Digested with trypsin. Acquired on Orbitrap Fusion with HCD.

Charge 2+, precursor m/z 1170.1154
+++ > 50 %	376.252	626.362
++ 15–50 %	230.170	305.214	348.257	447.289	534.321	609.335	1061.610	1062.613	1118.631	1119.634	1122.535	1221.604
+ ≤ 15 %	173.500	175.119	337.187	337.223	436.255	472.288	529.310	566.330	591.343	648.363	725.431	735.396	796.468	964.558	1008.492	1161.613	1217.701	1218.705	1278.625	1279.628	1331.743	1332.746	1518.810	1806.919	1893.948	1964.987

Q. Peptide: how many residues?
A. 23 residues in total.

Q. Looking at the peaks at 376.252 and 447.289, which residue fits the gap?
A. Between the peaks lies a gap of 71.037, matching alanine (A), for which the residue mass is 71.037.

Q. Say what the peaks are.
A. 175.12 -> y1 +R | 472.29 -> y4 +PLS | 529.31 -> y5 +G | 626.36 -> y6 +P | 725.43 -> y7 +V | 796.47 -> y8 +A | 964.56 -> y10 +PA | 1061.61 -> y11 +P | 1118.63 -> y12 +G | 1217.70 -> y13 +V | 1331.74 -> y14 +N | 376.25 -> b1 +(+304.21)-A | 447.29 -> b2 +A | 534.32 -> b3 +S | 591.34 -> b4 +G | 648.36 -> b5 +G | 735.40 -> b6 +S | 1008.49 -> b9 +SGE | 1122.54 -> b10 +N | 1221.60 -> b11 +V | 1278.63 -> b12 +G | 1964.99 -> b20 | 609.34 -> y6-NH3 | 348.26 -> a1 | 1161.61 -> parent-NH3 2+ | 337.19 -> internal PPAA | 436.26 -> internal PPAAV | 305.21 -> whole tag | 1062.61 -> y11 M+1 | 1119.63 -> y12 M+1 | 1218.71 -> y13 M+1 | 1279.63 -> b12 M+1

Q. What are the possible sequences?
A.
1) (+304.21)-AASGGSSGENVGPPAAVPGPLSR (confident)